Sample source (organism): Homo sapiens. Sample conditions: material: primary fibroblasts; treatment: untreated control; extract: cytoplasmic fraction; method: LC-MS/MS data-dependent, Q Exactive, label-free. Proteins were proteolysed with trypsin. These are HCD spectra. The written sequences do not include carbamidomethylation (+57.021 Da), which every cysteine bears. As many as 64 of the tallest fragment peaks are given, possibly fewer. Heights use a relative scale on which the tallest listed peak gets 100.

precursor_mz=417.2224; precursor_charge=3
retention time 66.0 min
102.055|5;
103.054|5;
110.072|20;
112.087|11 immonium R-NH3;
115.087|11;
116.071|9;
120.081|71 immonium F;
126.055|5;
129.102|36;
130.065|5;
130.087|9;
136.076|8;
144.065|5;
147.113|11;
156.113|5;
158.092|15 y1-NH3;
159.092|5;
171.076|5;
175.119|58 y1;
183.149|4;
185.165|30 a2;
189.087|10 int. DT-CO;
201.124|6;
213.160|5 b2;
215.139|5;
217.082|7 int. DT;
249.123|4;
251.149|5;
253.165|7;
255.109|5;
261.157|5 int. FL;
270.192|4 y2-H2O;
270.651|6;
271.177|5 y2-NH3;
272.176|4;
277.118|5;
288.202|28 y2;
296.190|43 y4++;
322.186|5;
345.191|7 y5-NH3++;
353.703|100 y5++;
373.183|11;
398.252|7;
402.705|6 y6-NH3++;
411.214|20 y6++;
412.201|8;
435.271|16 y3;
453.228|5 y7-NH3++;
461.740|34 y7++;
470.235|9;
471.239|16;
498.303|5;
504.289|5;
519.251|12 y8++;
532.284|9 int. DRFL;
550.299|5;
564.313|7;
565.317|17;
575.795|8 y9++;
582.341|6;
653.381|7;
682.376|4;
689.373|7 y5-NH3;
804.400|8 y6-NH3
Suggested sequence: VLDTN(+0.98)DRFLR
Assignment confidence: 99%
Modifications: deamidation on N5 | Chemical formula: C54H88N16O18 | Precursor error: -0.7 ppm | Matched intensity: 63% | Measured neutral mass: 1248.645 Da | Residues the ladder does not order: none